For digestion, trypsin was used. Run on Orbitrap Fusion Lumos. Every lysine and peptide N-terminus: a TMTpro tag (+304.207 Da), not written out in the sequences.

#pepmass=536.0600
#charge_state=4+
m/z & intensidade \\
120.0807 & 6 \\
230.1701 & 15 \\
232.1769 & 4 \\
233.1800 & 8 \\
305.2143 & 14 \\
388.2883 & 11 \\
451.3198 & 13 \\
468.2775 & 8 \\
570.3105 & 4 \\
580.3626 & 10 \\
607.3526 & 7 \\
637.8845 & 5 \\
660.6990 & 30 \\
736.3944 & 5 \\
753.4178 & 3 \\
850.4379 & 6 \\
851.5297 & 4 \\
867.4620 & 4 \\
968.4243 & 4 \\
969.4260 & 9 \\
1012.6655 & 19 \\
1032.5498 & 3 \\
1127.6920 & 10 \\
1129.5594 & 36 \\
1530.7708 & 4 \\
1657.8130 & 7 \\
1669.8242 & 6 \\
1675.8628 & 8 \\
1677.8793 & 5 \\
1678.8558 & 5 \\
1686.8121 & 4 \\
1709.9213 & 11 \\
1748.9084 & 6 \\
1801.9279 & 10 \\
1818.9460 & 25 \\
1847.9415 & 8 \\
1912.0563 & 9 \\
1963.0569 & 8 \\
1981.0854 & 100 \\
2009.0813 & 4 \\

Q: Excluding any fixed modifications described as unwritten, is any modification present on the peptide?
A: No, nothing to report.

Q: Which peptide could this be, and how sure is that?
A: YRENFDKEK - 0.99

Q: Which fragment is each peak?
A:
b6: 1129.5594
y3: 1012.6655
whole tag: 305.2143
y1: 451.3198
y4: 1127.6920
y2: 580.3626
b1: 468.2775
b2-NH3: 607.3526
imm(F): 120.0807
b4-NH3: 850.4379
b3-NH3: 736.3944
y5++: 637.8845
b4: 867.4620
b3: 753.4178